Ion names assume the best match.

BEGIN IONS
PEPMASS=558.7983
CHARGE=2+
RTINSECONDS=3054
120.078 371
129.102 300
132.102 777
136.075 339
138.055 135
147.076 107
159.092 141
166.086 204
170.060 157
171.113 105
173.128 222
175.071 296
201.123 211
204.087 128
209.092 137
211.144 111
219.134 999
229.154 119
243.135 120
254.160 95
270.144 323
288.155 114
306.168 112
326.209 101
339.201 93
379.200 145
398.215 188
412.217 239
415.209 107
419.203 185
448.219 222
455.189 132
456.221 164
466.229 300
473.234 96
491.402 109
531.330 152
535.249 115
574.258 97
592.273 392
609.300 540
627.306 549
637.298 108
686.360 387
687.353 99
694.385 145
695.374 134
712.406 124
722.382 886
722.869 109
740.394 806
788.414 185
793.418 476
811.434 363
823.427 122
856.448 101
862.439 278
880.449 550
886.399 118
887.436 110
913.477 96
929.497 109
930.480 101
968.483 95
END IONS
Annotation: y2 at 219.134; b8-H2O at 722.382; b8 at 740.394; y1 at 132.102; b10-H2O at 880.449; b7 at 627.306; b7-H2O at 609.300; b9-H2O at 793.418; b9 at 811.434; b5-NH3 at 466.229; internal SS at 175.071; y2-H2O at 201.123; b4-NH3 at 379.200; b2-NH3 at 209.092; y3-H2O at 288.155; y3 at 306.168; internal PI at 211.144; internal SS-CO at 147.076; internal IG at 171.113; b11-NH3 at 968.483; b3 at 339.201
Match: QPIGSSGIASSL
Assignment confidence: 0.99
Alternatives: none
Calculated monoisotopic mass: 1115.5823 Da
Precursor mass error: -0.2 ppm
Bonds covered: 6 of 11
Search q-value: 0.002
Protein's organism: Homo sapiens
Precursor neutral mass: 1115.582 Da
Stretches of unproven order: Q1-I3, G4-G7

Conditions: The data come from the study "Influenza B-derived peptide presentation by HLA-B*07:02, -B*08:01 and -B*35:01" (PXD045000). The sample originates from Homo sapiens. Sample conditions: strain: C1R.B*07:02; material: B-lymphoblastoid cells; genotype: transfected with HLA-B*07:02; treatment: uninfected; extract: HLA class I peptides immunopurified with W6/32 antibody; fraction: pool 6. The experiment did not involve protease digestion of the sample. The measurements were made on Q Exactive.